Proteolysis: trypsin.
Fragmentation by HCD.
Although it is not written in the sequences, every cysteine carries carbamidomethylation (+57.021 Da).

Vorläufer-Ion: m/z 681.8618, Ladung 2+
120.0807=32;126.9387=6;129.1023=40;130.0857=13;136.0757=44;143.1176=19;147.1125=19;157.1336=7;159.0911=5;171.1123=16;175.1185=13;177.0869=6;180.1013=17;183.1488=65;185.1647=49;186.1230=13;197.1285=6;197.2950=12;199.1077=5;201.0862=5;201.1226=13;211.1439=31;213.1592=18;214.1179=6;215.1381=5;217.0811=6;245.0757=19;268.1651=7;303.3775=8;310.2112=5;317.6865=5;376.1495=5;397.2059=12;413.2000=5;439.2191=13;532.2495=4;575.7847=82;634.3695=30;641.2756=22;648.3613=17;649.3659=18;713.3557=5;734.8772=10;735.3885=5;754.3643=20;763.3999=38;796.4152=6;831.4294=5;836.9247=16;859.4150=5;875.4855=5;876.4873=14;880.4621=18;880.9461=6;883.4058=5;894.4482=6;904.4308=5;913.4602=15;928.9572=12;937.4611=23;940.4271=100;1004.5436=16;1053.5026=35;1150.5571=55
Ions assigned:
y1-18 129.1023
y1-17 130.0857
imm(Y) 136.0757
LG-28 internal 143.1176
y1 147.1125
LG internal 171.1123
LP-28 internal 183.1488
a2 185.1647
LS internal 201.1226
LP internal 211.1439
b2 213.1592
PLG internal 268.1651
b3 310.2112
PLGE internal 397.2059
y3 439.2191
y10^2+ 575.7847
y5 641.2756
y6 754.3643
y7 883.4058
y8 940.4271
y9 1053.5026
y10 1150.5571
Interpretation: VLPLGELSDYEK, probability 0.99
Calculated monoisotopic mass: 1361.7078 Da; Precursor error: +0.9 ppm; Neutral mass: 1361.709 Da; Stretches of unproven order: V1-L2, S8-D9, Y10-E11